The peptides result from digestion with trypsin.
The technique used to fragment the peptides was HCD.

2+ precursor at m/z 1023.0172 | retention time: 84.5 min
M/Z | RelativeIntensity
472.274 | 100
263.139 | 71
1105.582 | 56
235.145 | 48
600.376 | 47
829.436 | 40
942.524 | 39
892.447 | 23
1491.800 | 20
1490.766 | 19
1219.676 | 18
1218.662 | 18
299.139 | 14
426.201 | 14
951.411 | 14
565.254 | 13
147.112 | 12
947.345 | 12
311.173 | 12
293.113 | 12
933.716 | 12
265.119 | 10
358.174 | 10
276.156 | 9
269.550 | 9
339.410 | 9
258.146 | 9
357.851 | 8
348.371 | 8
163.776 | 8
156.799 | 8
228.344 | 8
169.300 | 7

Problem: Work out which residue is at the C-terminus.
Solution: The residue is lysine (K).

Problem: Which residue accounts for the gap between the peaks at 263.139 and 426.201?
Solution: That is a gap of 163.062, so it matches tyrosine (Y) (residue mass 163.063).

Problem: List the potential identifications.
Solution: VYYENGTLYINDKPVEK
Reliability: firm

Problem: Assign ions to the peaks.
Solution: 147.11 (y1); 276.16 (y2); 472.27 (y4); 600.38 (y5); 829.44 (y7); 942.52 (y8); 1105.58 (y9); 1218.66 (y10); 1490.77 (y13); 263.14 (b2); 426.20 (b3); 258.15 (y2-H2O); 235.15 (a2); 265.12 (internal YE-CO); 293.11 (internal YE); 358.17 (internal NDK)

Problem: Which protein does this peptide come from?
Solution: Signal peptidase I (B9G79_14255, A0A1Z3NB23, Bdellovibrio bacteriovorus), residues 114 to 130.

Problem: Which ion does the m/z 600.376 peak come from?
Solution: The peak at m/z 600.376 is the ion y5, which here means the last 5 residues (KPVEK), charge 1+.

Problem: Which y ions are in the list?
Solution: y1, y2, y4, y5, y7, y8, y9, y10 and y13.

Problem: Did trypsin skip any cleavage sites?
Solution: Zero missed sites.